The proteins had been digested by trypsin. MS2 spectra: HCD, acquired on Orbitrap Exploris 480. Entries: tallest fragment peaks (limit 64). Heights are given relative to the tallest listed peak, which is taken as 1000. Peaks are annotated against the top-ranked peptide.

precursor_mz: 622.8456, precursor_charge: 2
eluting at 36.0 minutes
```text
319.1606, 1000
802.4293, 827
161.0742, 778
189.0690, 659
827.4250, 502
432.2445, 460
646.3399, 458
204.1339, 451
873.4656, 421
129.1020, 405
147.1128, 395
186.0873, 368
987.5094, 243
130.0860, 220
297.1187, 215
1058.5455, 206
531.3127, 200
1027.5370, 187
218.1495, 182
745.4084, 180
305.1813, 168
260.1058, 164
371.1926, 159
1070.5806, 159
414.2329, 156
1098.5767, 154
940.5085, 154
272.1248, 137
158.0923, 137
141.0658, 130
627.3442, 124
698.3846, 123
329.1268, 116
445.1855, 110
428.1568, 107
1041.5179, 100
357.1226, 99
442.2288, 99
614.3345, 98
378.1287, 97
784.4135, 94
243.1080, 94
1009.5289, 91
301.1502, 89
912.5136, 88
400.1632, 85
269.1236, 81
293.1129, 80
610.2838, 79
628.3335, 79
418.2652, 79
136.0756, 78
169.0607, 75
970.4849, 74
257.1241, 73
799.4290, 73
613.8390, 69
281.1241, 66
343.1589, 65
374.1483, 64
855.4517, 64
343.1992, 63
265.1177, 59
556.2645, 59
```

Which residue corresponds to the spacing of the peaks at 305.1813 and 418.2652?
Difference 113.0839, in line with leucine or isoleucine (L/I) (residue mass 113.0841).

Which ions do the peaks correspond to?
129.1020 (y1-H2O) | 130.0860 (y1-NH3) | 147.1128 (y1) | 218.1495 (y2) | 305.1813 (y3) | 418.2652 (y4) | 613.8390 (precursor-H2O 2+) | 614.3345 (precursor-NH3 2+) | 627.3442 (b5) | 698.3846 (b6) | 799.4290 (a7) | 827.4250 (b7) | 912.5136 (a8) | 940.5085 (b8) | 1009.5289 (b9-H2O) | 1027.5370 (b9) | 1070.5806 (y10-H2O) | 1098.5767 (b10)

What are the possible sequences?
RDLIEAELSAK
Conf.: confident, 99%